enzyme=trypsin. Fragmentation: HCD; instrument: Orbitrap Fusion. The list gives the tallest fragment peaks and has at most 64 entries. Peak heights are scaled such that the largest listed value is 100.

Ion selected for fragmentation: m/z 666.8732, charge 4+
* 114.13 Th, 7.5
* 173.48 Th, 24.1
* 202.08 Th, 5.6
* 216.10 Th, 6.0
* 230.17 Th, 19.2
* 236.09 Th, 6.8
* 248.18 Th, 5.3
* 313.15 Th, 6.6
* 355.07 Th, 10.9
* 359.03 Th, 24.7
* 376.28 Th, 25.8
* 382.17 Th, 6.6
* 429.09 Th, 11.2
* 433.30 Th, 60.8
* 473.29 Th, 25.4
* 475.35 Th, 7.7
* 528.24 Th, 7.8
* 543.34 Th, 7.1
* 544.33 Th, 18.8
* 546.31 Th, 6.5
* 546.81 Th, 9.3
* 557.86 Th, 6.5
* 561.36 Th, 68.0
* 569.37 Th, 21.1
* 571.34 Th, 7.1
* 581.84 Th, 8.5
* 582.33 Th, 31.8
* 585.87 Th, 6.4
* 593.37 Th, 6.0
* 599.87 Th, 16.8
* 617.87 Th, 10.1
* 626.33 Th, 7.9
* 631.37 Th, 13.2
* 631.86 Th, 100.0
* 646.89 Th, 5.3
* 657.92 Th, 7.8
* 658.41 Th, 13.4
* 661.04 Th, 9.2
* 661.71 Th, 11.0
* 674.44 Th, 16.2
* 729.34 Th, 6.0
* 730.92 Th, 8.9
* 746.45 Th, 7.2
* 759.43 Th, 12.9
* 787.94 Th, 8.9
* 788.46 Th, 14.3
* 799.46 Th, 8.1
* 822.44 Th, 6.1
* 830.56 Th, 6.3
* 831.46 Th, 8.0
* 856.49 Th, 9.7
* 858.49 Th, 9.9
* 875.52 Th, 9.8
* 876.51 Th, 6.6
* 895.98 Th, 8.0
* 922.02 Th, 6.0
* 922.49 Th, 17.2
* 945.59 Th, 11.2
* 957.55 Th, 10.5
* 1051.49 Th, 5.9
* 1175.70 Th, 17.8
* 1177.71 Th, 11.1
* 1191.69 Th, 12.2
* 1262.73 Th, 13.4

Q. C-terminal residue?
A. Lysine (K).

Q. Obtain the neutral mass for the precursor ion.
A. 2663.464 Da, found by subtracting 1.00728 from the m/z and multiplying the difference by 4.

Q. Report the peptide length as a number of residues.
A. 20 residues.

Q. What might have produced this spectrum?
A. [TMT6plex]-K[TMT6plex]SGVN[Deamidated]M[Oxidation]AVPTGGSQSNIQGK[TMT6plex] 98%

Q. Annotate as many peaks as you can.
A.
216.10  internal SQ
230.17  tag ion
313.15  internal PTGG
376.28  y1
433.30  y2
473.29  b5^2
528.24  internal PTGGSQ
544.33  y3-17
546.81  b6^2
561.36  y3
582.33  b7^2
631.86  b8^2
674.44  y4
730.92  b10^2
759.43  b11^2
787.94  b12^2
822.44  b13-18^2
830.56  b4
831.46  b13^2
858.49  y6-17
875.52  y6
945.59  b5
1262.73  b8

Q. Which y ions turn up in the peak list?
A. y1, y2, y3, y4 and y6.